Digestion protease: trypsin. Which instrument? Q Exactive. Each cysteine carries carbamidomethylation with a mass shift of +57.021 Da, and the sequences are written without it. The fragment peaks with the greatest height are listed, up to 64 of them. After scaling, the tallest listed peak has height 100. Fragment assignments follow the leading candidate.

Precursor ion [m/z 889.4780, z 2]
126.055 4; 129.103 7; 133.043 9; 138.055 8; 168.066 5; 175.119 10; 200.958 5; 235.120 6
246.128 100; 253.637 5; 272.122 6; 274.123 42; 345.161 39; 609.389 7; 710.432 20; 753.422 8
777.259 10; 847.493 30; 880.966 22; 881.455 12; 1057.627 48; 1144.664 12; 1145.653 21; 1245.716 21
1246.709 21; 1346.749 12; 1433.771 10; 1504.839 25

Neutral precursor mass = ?
1776.941 Da, obtained as 2 × (m/z − 1.00728).

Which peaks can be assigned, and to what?
133.043 is a1+; 175.119 is y1+; 246.128 is a2+; 274.123 is b2+; 345.161 is b3+; 609.389 is y5+; 710.432 is y6+; 847.493 is y7+; 880.966 is precursor-NH3++; 1057.627 is y9+; 1144.664 is y10+; 1245.716 is y11+; 1246.709 is y11+ 13C; 1346.749 is y12+; 1433.771 is y13+; 1504.839 is y14+

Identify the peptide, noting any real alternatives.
{"CIASTTSPLHTHLALR": "99%"}

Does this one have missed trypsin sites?
There are none.